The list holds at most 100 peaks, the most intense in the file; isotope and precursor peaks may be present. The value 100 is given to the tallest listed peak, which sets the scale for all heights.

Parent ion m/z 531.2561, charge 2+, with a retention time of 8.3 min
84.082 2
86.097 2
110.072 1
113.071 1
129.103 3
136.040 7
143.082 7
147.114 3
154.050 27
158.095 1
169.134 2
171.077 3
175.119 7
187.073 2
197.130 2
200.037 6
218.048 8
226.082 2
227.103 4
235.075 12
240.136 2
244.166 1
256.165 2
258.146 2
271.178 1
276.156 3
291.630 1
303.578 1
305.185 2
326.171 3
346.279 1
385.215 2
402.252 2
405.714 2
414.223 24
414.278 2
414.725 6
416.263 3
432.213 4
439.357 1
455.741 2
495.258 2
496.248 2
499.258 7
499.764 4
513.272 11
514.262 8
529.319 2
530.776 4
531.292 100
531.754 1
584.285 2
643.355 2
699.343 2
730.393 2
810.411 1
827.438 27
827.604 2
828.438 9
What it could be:
#1 SM[Oxidation]PSNERPK - 99%
Modified residues: oxidation on M2; Monoisotopic mass: 1060.4971 Da; Mass error: +0.5 ppm; Explained intensity: 31%; Protein: Lectin, mannose binding 1 (LMAN1, F1ME46); Position in protein: 515-523; Organism: Bos taurus; Neutral mass: 1060.498 Da; Residues whose order the peaks leave open: S1-M2, N5-R7
Identified fragments:
827.438	y7+
414.223	y7++
235.075	b2+
828.438	y7+ iso1
499.258	precursor-CH4SO++
414.725	y7++ iso1
499.764	precursor-CH4SO++ iso1
147.114	y1+
129.103	y1-H2O+
171.077	b2-CH4SO+
405.714	y7-NH3++
84.082	immonium K-NH3
730.393	y6+
643.355	y5+
584.285	internal PSNER
810.411	y7-NH3+
244.166	y2+

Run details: Sample source (organism): Bos taurus. Conditions of this sample: strain: German Holstein; material: kidney cortex and medulla; medium: total mixed ration, 15% crude protein. The peptides come from proteins digested with trypsin. The instrument in this experiment was Q Exactive HF.